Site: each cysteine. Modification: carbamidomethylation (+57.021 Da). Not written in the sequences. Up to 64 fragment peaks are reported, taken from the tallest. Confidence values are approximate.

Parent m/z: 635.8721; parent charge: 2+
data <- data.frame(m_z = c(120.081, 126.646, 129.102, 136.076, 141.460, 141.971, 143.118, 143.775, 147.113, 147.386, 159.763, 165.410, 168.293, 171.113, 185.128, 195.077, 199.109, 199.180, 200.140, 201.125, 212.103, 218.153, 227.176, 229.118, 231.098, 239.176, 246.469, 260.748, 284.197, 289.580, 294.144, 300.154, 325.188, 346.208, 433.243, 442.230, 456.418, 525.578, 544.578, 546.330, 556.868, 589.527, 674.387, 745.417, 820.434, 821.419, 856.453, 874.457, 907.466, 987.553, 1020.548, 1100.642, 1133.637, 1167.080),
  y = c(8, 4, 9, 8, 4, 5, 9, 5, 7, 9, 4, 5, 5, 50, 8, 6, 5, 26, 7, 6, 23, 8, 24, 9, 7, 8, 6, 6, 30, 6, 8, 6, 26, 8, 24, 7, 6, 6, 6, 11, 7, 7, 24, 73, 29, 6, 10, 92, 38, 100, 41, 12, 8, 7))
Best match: VAILEAQLSQAK
Probability correct: 99%
Modifications: none
Chemical formula: C56H99N15O18
Monoisotopic mass: 1269.7293 Da
Precursor error: +0.3 ppm
Share of listed intensity explained: 62%
Cleavages seen: 10 of 11
Observed mass: 1269.730 Da
Stretches of unproven order: V1-A2
What each peak is: y9 = 987.553 | y8 = 874.457 | y7 = 745.417 | b2 = 171.113 | b3 = 284.197 | internal-IL-CO = 199.180 | y4 = 433.243 | internal-IL = 227.176 | y6 = 674.387 | y10 = 1100.642 | y5 = 546.330 | y8-H2O = 856.453 | y1-H2O = 129.102 | a2 = 143.118 | internal-AI = 185.128 | y3 = 346.208 | y2 = 218.153 | y2-H2O = 200.140 | y1 = 147.113 | internal-LEAQ = 442.230 | y2-NH3 = 201.125

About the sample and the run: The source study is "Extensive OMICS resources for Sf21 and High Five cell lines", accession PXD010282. The study covers Spodoptera frugiperda and Trichoplusia ni. Protease: trypsin. Peaks come from MaxQuant's processed lists, in which most multiply charged fragments are given as 1+.